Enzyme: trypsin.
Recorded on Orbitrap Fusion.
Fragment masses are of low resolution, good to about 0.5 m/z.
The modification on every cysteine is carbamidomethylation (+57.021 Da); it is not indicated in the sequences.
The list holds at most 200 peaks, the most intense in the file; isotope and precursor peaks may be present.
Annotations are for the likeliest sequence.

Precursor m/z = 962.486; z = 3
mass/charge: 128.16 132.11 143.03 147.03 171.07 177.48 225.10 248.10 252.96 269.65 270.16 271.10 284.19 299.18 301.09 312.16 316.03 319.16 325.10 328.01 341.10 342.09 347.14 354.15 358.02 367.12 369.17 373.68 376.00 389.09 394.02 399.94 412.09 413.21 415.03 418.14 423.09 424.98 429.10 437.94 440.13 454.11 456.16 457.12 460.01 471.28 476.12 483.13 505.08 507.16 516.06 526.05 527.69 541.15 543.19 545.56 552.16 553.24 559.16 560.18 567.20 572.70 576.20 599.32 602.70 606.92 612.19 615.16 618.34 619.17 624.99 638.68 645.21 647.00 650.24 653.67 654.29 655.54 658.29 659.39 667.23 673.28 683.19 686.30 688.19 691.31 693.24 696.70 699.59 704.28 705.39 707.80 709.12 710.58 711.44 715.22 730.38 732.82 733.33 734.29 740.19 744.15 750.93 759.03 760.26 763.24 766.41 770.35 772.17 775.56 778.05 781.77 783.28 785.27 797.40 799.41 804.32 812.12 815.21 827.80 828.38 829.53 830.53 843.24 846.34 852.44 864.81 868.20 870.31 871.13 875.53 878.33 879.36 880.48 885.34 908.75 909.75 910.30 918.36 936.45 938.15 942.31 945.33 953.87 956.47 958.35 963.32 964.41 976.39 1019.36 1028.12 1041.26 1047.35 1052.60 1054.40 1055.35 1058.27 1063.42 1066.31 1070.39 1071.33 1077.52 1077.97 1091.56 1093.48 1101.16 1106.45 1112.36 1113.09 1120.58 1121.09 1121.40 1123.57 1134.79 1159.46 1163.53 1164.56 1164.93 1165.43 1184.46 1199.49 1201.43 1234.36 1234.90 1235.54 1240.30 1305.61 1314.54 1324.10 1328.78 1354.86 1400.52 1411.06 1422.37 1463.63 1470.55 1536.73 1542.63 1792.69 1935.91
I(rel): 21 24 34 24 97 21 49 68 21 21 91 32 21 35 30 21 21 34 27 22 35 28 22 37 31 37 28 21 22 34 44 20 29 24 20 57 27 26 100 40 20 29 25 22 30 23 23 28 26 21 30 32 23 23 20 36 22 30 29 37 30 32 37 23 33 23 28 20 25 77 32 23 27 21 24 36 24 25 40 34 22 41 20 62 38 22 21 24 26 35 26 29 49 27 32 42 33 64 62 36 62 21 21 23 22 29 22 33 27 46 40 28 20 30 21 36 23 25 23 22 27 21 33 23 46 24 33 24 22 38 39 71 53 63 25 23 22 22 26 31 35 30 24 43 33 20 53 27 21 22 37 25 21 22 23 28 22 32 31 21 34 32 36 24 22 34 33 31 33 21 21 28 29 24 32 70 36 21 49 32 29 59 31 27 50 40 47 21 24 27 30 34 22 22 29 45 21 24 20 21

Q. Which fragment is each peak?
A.
- 147.03: y1
- 248.10: y2
- 347.14: y3
- 418.14: y4
- 618.34: y6
- 733.33: y7
- 1106.45: y10
- 1163.53: y11
- 1305.61: y13
- 1091.56: y22(2+)
- 143.03: b2
- 358.02: b4
- 429.10: b5
- 576.20: b6
- 704.28: b7
- 1077.52: b22(2+)
- 412.09: b5-NH3
- 559.16: b6-NH3
- 686.30: b7-H2O
- 1463.63: b15-H2O
- 828.38: b9-H2O or y8-H2O
- 846.34: b9 or y8
- 734.29: y7 13C
- 1164.56: y11 13C

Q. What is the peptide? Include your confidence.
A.
1. AATNAFQAAQTFSTAVAAGMELDSIAVTK	almost certain